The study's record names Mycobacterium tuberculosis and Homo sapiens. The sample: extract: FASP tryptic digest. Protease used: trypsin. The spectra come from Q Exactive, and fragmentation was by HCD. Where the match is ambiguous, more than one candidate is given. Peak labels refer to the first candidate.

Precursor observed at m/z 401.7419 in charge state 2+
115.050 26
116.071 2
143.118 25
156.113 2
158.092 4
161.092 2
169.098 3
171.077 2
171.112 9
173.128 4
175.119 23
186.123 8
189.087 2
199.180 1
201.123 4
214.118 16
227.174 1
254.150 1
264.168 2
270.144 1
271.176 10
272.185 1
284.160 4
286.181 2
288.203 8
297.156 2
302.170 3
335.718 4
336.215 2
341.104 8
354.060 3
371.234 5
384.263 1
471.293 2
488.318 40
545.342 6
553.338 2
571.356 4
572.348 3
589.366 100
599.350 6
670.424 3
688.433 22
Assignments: 175.12 = y(1); 488.32 = y(4); 589.37 = y(5); 688.43 = y(6); 214.12 = b(2); 158.09 = y(1)-NH3; 471.29 = y(4)-NH3; 571.36 = y(5)-H2O; 286.18 = y(5)-H2O 2+; 670.42 = y(6)-H2O; 335.72 = y(6)-H2O 2+; 297.16 = b(3)-H2O; 186.12 = a(2); 173.13 = int VT-CO; 199.18 = int LL-CO; 201.12 = int VT; 227.17 = int LL
Assignment: NVTLLSR (leaning); alternatively NVTLSLR (doubtful); alternatively NVITSLR (doubtful)